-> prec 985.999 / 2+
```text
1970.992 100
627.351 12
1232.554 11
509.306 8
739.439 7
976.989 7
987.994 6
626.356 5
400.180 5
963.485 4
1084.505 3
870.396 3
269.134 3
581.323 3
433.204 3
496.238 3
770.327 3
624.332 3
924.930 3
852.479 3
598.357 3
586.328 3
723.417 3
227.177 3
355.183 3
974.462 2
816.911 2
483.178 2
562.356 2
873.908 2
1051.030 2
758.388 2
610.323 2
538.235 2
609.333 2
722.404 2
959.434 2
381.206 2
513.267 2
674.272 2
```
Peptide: LLDNGLIMQGEYDAYKK
Certainty: highly likely, 90%
Close rivals: none close
Formula: C88H139N21O28S
Monoisotopic mass: 1969.9819 Da
Bonds covered: 7 of 16
Neutral mass: 1969.983 Da
Residues whose order the peaks leave open: D3-N4, M8-Y12, A14-K17
Fragment matches: b2+ = 227.177, b5-NH3+ = 496.238, y4+ = 509.306, b5+ = 513.267, a6+ = 598.357, b6-NH3+ = 609.333, y5+ = 624.332, b6+ = 626.356, b7-NH3+ = 722.404, b7+ = 739.439, y13++ = 758.388, b8-H2O+ = 852.479, precursor-H2O++ = 976.989, y9-NH3+ = 1084.505, y10+ = 1232.554, precursor+ = 1970.992

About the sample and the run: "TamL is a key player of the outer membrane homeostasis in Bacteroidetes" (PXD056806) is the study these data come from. Sample: Flavobacterium johnsoniae. Sample details: medium: CYE medium. Peptides were produced with trypsin as the protease. Acquisition was done on timsTOF Pro.